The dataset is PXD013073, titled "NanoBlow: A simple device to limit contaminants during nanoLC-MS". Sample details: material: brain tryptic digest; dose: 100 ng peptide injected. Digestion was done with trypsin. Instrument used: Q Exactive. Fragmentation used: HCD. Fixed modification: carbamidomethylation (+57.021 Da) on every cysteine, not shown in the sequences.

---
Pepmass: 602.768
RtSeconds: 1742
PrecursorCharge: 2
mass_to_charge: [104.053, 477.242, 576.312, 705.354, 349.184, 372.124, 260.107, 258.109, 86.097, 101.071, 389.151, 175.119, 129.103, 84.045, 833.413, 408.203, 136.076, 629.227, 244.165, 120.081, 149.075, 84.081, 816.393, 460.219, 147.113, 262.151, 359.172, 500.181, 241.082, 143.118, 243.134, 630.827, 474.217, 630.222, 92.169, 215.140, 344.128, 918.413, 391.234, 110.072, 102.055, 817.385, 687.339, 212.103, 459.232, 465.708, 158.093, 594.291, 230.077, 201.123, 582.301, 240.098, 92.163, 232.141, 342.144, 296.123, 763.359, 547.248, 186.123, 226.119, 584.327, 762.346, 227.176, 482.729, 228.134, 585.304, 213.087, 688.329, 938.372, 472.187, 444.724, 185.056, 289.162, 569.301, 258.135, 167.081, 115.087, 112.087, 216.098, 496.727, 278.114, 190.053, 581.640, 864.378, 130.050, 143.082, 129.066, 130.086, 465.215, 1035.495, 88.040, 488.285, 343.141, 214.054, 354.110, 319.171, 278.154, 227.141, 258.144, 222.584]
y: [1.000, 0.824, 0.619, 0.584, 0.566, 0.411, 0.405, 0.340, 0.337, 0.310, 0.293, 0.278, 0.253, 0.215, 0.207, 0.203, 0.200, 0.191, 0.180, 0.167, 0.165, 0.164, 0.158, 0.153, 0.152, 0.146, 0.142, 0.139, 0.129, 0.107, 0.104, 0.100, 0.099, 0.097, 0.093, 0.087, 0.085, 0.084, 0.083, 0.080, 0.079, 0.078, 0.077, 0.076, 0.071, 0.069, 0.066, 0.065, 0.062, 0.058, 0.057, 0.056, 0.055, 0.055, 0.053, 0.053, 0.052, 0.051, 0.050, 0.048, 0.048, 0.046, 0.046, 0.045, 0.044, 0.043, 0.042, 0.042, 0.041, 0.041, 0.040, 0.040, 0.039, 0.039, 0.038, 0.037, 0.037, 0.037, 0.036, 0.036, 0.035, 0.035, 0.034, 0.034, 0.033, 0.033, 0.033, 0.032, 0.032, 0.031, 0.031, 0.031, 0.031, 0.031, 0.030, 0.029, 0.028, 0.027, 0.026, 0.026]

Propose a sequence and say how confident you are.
{"[Gln->pyro-Glu]-QEMQEVQSSR": "99%"}

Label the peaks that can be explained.
a1 (84.045); imm(Q) (101.071); imm(E) (102.055); imm(M) (104.053); imm(R-17) (112.087); y1-17 (158.093); y1 (175.119); a2 (213.087); internal QS (216.098); internal VQ (228.134); internal QE-18 (240.098); b2 (241.082); internal QE (258.109); internal MQ (260.107); y2 (262.151); a3 (344.128); y3 (349.184); b3-18 (354.110); b3 (372.124); internal EMQ (389.151); y7-18^2+ (408.203); y4-18 (459.232); y4-17 (460.219); a4 (472.187); y8-17^2+ (474.217); y4 (477.242); y8^2+ (482.729); b4 (500.181); y9^2+ (547.248); y5 (576.312); b5 (629.227); y6-18 (687.339); y6-17 (688.329); y6 (705.354); y7-17 (816.393); y7 (833.413)

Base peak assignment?
The m/z 104.053 peak is imm(M), meaning the immonium ion of methionine.

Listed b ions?
b2, b3, b4 and b5.